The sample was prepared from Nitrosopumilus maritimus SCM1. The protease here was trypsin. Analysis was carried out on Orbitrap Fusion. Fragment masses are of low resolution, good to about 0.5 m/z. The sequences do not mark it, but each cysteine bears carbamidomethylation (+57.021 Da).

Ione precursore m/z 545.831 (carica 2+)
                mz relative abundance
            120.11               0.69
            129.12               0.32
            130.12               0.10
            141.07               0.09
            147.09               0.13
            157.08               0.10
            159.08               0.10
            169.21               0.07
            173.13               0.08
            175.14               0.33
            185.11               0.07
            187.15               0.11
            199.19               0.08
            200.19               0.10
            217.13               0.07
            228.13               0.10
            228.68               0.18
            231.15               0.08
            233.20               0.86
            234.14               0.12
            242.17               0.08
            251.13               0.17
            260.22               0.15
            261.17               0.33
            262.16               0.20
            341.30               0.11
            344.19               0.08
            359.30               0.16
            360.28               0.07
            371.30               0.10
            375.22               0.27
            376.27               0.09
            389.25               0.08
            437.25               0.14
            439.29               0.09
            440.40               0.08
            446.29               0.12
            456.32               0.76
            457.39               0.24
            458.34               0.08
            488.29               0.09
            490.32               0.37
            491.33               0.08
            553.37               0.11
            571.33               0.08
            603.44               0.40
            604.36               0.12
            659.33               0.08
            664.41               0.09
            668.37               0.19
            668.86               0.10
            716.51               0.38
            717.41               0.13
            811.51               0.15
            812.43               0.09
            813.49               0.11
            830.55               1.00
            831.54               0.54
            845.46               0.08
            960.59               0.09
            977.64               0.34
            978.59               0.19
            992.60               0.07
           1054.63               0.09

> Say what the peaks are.
- 120.11: Imm-F
- 129.12: y1-H2O
- 147.09: y1
- 233.20: a2
- 242.17: y2-H2O
- 260.22: y2
- 261.17: b2
- 371.30: y3-H2O
- 375.22: b3
- 376.27: b3 iso1
- 389.25: y3
- 488.29: b4
- 490.32: y4
- 491.33: y4 iso1
- 603.44: y5
- 604.36: y5 iso1
- 716.51: y6
- 717.41: y6 iso1
- 813.49: b7-H2O or y7-NH3
- 830.55: y7
- 960.59: y8-NH3
- 977.64: y8
- 978.59: y8 iso1

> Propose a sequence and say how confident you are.
1. LFNLITELK, confident, 99%